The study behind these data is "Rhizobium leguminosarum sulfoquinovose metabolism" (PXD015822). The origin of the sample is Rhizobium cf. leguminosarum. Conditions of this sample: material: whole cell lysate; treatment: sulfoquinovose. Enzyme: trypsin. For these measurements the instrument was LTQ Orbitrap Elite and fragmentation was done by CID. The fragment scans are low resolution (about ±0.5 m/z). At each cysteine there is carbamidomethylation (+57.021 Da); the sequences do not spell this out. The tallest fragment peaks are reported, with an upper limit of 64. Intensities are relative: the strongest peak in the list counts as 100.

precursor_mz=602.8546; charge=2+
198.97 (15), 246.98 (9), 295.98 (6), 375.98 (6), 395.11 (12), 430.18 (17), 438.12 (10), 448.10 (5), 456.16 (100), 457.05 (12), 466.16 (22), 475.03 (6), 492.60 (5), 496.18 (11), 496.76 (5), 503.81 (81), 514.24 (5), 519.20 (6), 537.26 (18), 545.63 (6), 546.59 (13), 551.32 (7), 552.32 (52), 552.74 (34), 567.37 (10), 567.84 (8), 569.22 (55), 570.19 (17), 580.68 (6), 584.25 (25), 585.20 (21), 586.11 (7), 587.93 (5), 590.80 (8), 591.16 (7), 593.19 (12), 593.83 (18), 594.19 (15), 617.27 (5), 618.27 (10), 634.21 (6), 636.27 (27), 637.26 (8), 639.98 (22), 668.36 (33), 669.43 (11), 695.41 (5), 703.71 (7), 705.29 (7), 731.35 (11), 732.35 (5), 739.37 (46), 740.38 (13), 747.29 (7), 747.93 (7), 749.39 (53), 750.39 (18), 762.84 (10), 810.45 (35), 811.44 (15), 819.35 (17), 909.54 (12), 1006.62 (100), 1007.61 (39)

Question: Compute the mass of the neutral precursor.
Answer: 1203.695 Da, found by subtracting 1.00728 from the m/z and multiplying the difference by 2.

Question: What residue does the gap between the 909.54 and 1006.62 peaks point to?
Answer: The step is 97.08; proline (P) has residue mass 97.05 and matches it.

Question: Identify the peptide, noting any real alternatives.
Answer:
1. TPPVAAVLPSPR: firm, 99%

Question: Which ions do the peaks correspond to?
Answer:
ion	m/z
b2	198.97
b3	295.98
b4	395.11
a5 or y4-18	438.12
b5-18	448.10
y4	456.16
y4 13C	457.05
b5	466.16
y10^2+	503.81
b6-18	519.20
b6	537.26
y5-18	551.32
y11^2+	552.32
y5	569.22
y5 13C	570.19
prec-18^2+	593.83
b7-18	618.27
b7	636.27
b7 13C	637.26
y6	668.36
y6 13C	669.43
b8-18	731.35
b8-18 13C	732.35
y7	739.37
y7 13C	740.38
b8	749.39
b8 13C	750.39
y8	810.45
y8 13C	811.44
y9	909.54
y10	1006.62
y10 13C	1007.61